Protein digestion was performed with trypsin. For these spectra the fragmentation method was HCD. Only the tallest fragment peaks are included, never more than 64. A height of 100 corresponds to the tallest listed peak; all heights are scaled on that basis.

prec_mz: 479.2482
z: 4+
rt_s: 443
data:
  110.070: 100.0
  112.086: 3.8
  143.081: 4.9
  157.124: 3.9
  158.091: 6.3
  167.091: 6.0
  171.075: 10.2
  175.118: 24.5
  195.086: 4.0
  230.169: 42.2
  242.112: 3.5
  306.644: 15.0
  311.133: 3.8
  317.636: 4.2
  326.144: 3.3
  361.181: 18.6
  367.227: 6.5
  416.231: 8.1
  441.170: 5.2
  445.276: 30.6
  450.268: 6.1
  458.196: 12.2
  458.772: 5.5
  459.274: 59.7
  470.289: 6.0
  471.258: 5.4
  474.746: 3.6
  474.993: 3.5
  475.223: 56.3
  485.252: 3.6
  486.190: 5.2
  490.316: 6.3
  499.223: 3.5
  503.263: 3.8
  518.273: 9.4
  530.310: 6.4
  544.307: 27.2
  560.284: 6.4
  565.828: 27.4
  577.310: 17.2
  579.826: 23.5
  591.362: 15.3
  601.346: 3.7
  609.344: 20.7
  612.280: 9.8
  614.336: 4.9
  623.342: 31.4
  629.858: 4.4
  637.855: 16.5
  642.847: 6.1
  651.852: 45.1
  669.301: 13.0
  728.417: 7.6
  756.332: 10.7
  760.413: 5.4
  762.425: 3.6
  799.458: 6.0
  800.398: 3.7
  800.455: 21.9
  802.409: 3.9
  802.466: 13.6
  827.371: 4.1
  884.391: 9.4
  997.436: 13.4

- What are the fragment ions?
  110.07 imm(H) | 112.09 imm(R-NH3) | 143.08 int(P[Oxidation]G-CO) | 158.09 y(1)-NH3 | 167.09 int(GH-CO) | 171.08 int(P[Oxidation]G) | 175.12 y(1) | 195.09 int(GH) | 230.17 whole tag | 242.11 int(P[Oxidation]GA) | 306.64 y(5) 2+ | 361.18 y(3) | 416.23 b(2) | 450.27 b(5)-H2O 2+ | 458.20 y(4)-NH3 | 459.27 b(5) 2+ | 474.75 parent-H2O 4+ | 474.99 parent-NH3 4+ | 475.22 y(4) | 485.25 b(3)-H2O | 499.22 y(10) 2+ | 503.26 b(3) | 544.31 b(7) 2+ | 560.28 b(4) | 579.83 b(8) 2+ | 612.28 y(5) | 614.34 b(9)-H2O 2+ | 623.34 b(9) 2+ | 642.85 b(10)-H2O 2+ | 651.85 b(10) 2+ | 669.30 y(6) | 756.33 y(7) | 827.37 y(8) | 884.39 y(9) | 997.44 y(10)

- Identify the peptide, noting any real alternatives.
  [TMT6plex]-GESGK[TMT6plex]P[Oxidation]GASGHNGER (confidence 90%)